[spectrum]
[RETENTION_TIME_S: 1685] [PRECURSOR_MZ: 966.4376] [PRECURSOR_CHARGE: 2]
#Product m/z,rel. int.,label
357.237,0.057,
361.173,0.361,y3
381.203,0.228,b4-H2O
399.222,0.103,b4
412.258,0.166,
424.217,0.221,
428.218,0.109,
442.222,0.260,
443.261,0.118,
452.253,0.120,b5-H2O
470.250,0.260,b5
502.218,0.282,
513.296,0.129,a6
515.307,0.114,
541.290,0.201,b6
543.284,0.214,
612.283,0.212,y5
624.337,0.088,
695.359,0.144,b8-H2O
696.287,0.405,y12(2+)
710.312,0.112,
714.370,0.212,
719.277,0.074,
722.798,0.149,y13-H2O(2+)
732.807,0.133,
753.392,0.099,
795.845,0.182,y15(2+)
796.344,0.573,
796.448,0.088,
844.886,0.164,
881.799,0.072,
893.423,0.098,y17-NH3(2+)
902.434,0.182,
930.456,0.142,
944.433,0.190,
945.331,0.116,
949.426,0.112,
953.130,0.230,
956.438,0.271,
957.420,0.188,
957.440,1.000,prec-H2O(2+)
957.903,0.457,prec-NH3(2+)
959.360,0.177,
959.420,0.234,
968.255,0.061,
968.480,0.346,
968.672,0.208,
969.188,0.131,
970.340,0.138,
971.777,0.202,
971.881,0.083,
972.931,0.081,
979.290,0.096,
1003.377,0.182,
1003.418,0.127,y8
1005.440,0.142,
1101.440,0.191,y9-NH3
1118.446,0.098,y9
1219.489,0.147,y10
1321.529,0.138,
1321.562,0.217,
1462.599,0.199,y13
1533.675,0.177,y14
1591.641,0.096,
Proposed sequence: EVLGAAATTDYNNNHEGR 90%
Theoretical neutral mass: 1930.8769 Da
Precursor error: -8.4 ppm
Share of listed intensity explained: 41%
Cleavages seen: 9 of 17
Observed mass: 1930.861 Da
Order not fixed by the main ion series: E1-L3, A7-T8, Y11-N13, N14-H15, E16-R18

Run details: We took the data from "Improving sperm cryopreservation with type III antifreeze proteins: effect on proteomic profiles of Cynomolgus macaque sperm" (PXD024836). Recorded for this sample: organism: Macaca fascicularis; material: sperm. Protein digestion was performed with trypsin. The instrument in this experiment was timsTOF Pro.